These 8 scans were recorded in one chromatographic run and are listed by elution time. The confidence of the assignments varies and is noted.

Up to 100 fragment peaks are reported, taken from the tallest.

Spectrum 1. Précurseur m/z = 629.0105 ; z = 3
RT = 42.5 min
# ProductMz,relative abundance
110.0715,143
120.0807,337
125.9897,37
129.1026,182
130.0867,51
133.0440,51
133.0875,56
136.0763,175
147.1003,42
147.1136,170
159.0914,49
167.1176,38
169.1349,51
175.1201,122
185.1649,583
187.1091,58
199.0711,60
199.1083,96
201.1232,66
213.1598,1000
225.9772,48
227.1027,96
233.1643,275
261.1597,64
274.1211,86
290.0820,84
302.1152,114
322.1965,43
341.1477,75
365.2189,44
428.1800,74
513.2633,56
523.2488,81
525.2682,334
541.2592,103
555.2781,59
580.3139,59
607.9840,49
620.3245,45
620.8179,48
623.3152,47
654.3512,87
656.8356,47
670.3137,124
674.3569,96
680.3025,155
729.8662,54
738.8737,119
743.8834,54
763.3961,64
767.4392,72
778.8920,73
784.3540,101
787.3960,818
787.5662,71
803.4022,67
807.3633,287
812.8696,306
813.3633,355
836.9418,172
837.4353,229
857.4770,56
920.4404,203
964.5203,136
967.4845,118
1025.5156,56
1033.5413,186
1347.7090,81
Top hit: VLVPENSLLIHDSASYK 0.99
Backbone bonds with an ion: 11 of 16
Peaks accounted for:
  213.16 b2
  787.40 y14++
  185.16 a2
  525.27 y14+++
  807.36 y7
  920.44 y8
  1033.54 y9
  129.10 y1-H2O
  136.08 Imm-Y
  836.94 y15++
  147.11 y1
  110.07 Imm-H
  670.31 y6
  738.87 y13++
  199.11 y3++
  227.10 int(PE)
  674.36 y12++
  654.35 int(PENSLL)
  1347.71 y12
  341.15 int(PEN)
  428.18 int(PENS)
  778.89 y14-NH3++
  201.12 int(SL)
  555.28 y5
  729.87 y13-H2O++
  130.09 y1-NH3

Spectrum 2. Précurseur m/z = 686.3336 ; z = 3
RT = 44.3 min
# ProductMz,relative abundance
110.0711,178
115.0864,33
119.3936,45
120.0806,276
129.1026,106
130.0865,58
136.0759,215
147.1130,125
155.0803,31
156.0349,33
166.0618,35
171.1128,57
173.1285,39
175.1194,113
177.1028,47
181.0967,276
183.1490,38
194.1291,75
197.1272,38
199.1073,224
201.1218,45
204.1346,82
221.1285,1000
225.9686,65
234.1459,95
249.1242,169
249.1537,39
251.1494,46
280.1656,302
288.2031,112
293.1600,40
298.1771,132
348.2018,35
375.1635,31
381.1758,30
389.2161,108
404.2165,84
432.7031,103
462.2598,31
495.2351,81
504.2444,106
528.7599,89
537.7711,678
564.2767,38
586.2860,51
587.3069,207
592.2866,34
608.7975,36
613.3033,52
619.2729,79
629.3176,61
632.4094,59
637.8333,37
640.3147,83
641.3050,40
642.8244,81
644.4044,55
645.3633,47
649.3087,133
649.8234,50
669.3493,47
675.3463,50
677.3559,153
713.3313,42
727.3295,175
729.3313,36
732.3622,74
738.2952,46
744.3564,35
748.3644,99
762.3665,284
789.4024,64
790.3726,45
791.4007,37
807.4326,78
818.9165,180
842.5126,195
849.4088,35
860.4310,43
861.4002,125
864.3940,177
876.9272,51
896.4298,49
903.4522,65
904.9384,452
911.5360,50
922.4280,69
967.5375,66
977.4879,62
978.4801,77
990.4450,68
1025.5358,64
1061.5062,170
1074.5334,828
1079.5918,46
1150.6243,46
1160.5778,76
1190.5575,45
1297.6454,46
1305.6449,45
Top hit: TFGDLPEHVTVEIDDGQGK 0.99
Backbone bonds with an ion: 14 of 18
Peaks accounted for:
  221.13 a2
  904.94 y17++
  762.37 y14++
  120.08 Imm-F
  818.92 y15++
  110.07 Imm-H
  1061.51 y10
  249.12 b2
  861.40 y8
  147.11 y1
  389.22 y4
  504.24 y5
  129.10 y1-H2O
  640.31 y12-H2O++
  204.13 y2
  619.27 y6
  978.48 y18++
  1160.58 y11
  732.36 y7
  130.09 y1-NH3
  613.30 b6-H2O
  896.43 y17-NH3++
  1297.65 y12
  564.28 int(PEHVT)

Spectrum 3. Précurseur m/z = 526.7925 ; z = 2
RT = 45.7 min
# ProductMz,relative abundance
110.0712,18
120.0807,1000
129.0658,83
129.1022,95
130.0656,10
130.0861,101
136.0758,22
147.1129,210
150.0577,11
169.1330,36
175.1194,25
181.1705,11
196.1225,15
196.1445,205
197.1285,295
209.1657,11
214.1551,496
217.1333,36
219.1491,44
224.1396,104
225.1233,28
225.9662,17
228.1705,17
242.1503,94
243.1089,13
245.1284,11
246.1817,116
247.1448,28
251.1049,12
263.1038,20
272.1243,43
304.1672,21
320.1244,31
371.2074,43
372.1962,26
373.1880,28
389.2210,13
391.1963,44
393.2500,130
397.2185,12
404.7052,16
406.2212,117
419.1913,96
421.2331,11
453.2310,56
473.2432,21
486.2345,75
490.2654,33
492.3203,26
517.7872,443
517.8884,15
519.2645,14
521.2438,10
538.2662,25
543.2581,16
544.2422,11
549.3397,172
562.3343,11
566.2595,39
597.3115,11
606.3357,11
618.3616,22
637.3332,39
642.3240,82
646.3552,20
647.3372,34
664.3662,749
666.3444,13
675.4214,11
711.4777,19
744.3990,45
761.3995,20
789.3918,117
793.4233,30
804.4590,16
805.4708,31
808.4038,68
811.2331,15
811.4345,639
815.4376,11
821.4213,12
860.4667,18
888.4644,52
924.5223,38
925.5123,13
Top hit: QIFN(+0.98)GVFVK 0.99
Backbone bonds with an ion: 8 of 8
Peaks accounted for:
  120.08 Imm-F
  664.37 y6
  811.43 y7
  214.16 a2
  517.79 precursor-H2O++
  147.11 y1
  549.34 y5
  393.25 y3
  406.22 y7++
  789.39 b7-H2O
  246.18 y2
  224.14 b2-H2O
  130.09 y1-NH3
  419.19 int(FN(+0.98)GV)
  129.10 y1-H2O
  242.15 b2
  642.32 b6-H2O
  486.23 b4-H2O
  888.46 b8-H2O
  219.15 int(VF-CO)
  371.21 b3-H2O
  272.12 int(N(+0.98)GV)
  924.52 y8
  647.34 y6-NH3
  320.12 int(FN(+0.98)G)
  247.14 int(VF)
  225.12 b2-NH3
  492.32 y4
  372.20 b3-NH3
  304.17 int(GVF)
  263.10 int(FN(+0.98))
  228.17 y2-H2O
  543.26 b5-H2O
  389.22 b3
  544.24 b5-NH3

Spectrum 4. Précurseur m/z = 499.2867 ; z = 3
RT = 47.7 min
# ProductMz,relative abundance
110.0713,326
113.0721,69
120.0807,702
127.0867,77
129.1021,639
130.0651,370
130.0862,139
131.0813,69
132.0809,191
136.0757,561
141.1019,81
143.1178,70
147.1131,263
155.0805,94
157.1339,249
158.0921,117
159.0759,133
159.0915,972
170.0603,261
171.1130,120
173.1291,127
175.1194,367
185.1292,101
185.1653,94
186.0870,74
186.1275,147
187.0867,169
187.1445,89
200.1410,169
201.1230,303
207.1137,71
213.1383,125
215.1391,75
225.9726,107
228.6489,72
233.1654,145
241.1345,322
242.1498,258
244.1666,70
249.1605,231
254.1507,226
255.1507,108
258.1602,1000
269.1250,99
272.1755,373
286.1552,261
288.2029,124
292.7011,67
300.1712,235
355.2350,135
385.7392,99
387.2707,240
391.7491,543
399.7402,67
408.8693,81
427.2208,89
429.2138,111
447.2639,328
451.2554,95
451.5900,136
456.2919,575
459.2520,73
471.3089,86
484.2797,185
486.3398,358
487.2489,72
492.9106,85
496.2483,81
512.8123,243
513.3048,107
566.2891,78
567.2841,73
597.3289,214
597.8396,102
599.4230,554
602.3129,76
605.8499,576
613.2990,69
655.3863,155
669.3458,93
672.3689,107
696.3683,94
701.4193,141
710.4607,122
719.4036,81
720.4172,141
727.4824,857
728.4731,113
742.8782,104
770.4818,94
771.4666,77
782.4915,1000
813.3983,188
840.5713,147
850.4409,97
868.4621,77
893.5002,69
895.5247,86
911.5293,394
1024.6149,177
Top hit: WVWLEPTKPIAR 0.99
Backbone bonds with an ion: 8 of 11
Peaks accounted for:
  782.49 y7
  258.16 a2
  159.09 Imm-W
  605.85 y10++
  456.29 y4
  391.75 y7++
  911.53 y8
  175.12 y1
  447.26 y8-H2O++
  286.16 b2
  512.81 y9++
  597.33 y10-NH3++
  1024.61 y9
  655.39 y11++
  158.09 y1-NH3
  429.21 int(WLE)
  228.65 y4++
  292.70 y5++

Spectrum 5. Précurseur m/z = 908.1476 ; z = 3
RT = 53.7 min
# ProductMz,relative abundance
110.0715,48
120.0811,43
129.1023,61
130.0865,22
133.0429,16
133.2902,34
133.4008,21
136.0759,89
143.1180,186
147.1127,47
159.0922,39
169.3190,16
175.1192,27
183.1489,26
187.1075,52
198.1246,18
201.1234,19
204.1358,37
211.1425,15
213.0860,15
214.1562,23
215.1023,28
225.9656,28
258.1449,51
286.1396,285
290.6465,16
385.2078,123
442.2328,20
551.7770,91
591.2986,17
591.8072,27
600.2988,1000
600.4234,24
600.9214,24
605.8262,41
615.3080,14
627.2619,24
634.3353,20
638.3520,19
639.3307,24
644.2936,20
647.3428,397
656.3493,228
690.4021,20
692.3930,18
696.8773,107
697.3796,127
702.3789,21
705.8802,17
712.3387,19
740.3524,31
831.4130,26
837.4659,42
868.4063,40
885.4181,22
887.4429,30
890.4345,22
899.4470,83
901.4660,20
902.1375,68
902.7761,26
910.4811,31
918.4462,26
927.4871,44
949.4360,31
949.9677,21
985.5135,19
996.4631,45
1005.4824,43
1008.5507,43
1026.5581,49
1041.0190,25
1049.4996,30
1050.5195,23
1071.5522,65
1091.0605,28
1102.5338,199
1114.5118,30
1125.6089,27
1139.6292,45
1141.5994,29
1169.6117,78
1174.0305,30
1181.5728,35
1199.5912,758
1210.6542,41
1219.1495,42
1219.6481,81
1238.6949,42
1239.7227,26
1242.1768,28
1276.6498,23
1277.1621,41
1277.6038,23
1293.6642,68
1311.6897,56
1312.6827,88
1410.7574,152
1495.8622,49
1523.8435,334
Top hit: (+57.02)-LDVGSDVRPTLTVLPPSSEELQQGK 0.75 or LD(+57.02)VGSDVRPTLTVLPPSSEELQQGK 0.10
Peaks accounted for (top candidate):
  600.30 y11++
  1199.59 y11
  647.34 b12-H2O++
  1523.84 b14
  286.14 b2
  656.35 b12++
  1102.53 y10
  143.12 a1
  1410.76 b13
  697.38 b13-NH3++
  385.21 b3
  696.88 b13-H2O++
  551.78 y10++
  1312.68 y12
  899.45 b8
  1219.65 y23++ isotope
  1169.61 y22++
  1293.66 b12-H2O
  902.14 precursor-H2O+++
  129.10 y1-H2O
  1311.69 b12
  187.11 y2-NH3
  258.14 a2
  147.11 y1
  1005.48 y9
  1219.15 y23++
  1210.65 b11
  605.83 b11++
  1277.16 y24++ isotope
  204.14 y2
  1181.57 y11-H2O
  215.10 int(DV)
  183.15 int(LP-CO)
  831.41 y7
  918.45 y8
  627.26 int(PPSSEE)
  1276.65 y24++
  130.09 y1-NH3
  702.38 y6
  644.29 b6
  442.23 b4
  201.12 int(TV)
  591.30 y11-H2O++
  705.88 b13++
  211.14 int(LP)

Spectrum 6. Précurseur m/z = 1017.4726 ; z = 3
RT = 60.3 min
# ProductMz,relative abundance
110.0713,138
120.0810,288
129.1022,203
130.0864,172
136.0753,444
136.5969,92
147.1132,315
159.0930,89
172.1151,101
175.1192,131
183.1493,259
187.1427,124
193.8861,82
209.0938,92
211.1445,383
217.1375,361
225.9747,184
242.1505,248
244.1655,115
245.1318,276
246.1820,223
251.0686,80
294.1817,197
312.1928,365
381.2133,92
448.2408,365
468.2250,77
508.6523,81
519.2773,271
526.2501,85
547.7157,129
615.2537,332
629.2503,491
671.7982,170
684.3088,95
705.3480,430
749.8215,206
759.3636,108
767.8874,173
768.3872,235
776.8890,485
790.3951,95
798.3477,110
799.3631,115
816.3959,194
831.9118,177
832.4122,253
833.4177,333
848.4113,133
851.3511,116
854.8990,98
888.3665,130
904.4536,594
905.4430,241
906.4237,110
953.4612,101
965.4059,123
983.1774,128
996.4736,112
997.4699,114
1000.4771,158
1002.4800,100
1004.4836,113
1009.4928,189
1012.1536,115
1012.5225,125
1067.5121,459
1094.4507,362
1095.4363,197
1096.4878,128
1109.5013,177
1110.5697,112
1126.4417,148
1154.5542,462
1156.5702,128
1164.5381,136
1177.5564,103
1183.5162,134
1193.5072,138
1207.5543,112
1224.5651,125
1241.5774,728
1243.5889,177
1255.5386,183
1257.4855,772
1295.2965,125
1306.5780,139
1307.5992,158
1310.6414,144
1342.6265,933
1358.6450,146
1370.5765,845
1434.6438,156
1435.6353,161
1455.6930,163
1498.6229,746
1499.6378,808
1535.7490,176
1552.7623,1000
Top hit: MLASM(+15.99)YHDEYIQPLTSSYAQWASDVK 0.95
Backbone bonds with an ion: 17 of 25
Peaks accounted for:
  1552.76 y14
  1342.63 y12
  1370.58 b11
  1499.64 b12 isotope
  1257.49 b10
  1498.62 b12
  1241.58 y11
  904.45 y8
  629.25 b10++
  776.89 y14++
  1154.55 y10
  1067.51 y9
  136.08 Imm-Y
  705.35 y6
  211.14 int(PL)
  448.24 y4
  312.19 int(PLT)
  217.14 a2
  833.42 y7
  147.11 y1
  245.13 b2
  519.28 y5
  183.15 int(PL-CO)
  832.41 y15-NH3++
  242.15 int(IQ)
  768.39 y14-H2O++ isotope
  246.18 y2
  749.82 b12++
  129.10 y1-H2O
  294.18 int(PLT-H2O)
  816.40 y7-NH3
  831.91 y15-H2O++
  1109.50 b19++
  1535.75 y14-NH3
  767.89 y14-H2O++
  130.09 y1-NH3
  1455.69 y13
  1435.64 b12-CH4SO isotope
  1434.64 b12-CH4SO
  1306.58 b11-CH4SO
  110.07 Imm-H
  547.72 b9++
  1224.57 y11-NH3
  798.35 b13++
  854.90 b14++
  159.09 Imm-W

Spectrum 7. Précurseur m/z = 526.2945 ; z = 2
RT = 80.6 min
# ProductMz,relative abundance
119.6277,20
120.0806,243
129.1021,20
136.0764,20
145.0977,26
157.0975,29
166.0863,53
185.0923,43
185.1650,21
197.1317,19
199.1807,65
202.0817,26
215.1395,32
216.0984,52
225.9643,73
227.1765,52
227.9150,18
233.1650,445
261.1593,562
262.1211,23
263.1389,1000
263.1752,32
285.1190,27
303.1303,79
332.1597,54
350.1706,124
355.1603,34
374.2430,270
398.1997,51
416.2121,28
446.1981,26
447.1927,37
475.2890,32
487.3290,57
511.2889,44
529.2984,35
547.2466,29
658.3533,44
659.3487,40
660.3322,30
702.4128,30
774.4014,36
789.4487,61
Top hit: LFLITNSPF 0.99
Backbone bonds with an ion: 6 of 8
Peaks accounted for:
  263.14 y2
  261.16 b2
  233.17 a2
  374.24 b3
  120.08 Imm-F
  350.17 y3
  303.13 int(TNS)
  199.18 int(LI-CO)
  789.45 b7
  487.33 b4
  332.16 y3-H2O
  166.09 y1
  216.10 int(TN)
  227.18 int(LI)
  185.09 int(SP)
  774.40 y7-NH3
  215.14 int(IT)
  475.29 int(FLIT)
  702.41 b6
  660.33 y6-H2O
  157.10 int(SP-CO)
  547.25 y5-H2O
  416.21 int(ITNS)
  285.12 int(TNS-H2O)
  446.20 y4-H2O
  202.08 int(NS)

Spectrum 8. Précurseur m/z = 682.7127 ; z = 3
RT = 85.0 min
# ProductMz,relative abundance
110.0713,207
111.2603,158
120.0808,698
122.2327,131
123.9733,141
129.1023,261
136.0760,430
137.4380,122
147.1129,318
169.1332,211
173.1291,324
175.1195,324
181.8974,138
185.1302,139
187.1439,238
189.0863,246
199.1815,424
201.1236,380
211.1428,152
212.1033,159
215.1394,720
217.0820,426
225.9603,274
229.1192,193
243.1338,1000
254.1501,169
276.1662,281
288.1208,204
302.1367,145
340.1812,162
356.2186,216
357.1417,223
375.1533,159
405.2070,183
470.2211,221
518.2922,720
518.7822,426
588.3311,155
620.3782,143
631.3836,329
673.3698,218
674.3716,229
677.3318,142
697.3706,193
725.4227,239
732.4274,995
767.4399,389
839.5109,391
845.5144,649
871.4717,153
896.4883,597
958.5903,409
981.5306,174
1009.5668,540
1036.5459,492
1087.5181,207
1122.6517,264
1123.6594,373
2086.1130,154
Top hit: SEASIVN(+0.98)GTQVLLTLLETR isolated at M+1 0.85
Backbone bonds with an ion: 11 of 18
Peaks accounted for:
  732.43 y6
  518.29 y4
  845.51 y7
  217.08 b2
  958.59 y8
  631.38 y5
  175.12 y1
  276.17 y2
  189.09 a2
  357.14 b4-H2O
  470.22 b5-H2O
  356.22 int(LLE)
  1087.52 b11
  288.12 b3
  405.21 y3
  375.15 b4

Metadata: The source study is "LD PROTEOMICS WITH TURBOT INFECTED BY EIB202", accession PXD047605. Species sampled: Scophthalmus maximus. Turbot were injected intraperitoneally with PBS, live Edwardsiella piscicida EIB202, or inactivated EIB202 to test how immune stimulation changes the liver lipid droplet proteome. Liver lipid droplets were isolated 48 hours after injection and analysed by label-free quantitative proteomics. Conditions of this sample: material: liver lipid droplets; time: 48 hours post-injection; treatment: PBS injection (control). The digestion used trypsin. The instrument was Q Exactive HF, and the fragmentation method was HCD.